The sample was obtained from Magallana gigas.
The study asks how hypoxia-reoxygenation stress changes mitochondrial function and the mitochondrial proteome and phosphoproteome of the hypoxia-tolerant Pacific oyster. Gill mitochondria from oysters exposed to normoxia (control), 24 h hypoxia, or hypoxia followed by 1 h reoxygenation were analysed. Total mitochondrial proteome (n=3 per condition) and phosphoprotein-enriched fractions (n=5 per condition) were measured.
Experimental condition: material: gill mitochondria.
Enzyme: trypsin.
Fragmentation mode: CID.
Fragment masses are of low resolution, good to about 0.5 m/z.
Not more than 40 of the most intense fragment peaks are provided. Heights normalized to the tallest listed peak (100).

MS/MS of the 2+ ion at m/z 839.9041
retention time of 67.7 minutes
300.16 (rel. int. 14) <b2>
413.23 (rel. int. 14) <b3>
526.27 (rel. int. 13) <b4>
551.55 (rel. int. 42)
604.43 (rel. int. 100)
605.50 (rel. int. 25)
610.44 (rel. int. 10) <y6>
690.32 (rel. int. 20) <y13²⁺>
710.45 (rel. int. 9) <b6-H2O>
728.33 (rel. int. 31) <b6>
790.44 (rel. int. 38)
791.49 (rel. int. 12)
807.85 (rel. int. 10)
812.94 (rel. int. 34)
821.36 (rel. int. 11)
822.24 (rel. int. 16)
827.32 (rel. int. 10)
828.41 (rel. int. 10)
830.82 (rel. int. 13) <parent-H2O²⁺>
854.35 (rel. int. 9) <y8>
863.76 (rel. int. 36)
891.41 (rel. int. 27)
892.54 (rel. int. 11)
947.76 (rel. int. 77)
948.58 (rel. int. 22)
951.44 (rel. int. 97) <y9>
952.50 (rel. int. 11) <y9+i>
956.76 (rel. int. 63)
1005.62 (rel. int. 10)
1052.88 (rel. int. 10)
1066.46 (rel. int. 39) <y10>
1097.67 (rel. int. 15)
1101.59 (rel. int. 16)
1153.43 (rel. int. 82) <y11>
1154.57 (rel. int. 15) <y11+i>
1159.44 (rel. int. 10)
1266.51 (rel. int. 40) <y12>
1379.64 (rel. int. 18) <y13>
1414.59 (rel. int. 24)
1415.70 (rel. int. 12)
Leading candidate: WLLLSDPEDTM[Oxidation]SGAK - 99%
Calculated mass: 1677.7920 Da
Error: +1.0 ppm
Share of listed intensity explained: 40%
Observed mass: 1677.794 Da
Order not shown by the fragments: W1-L2, E8-D9, T10-K15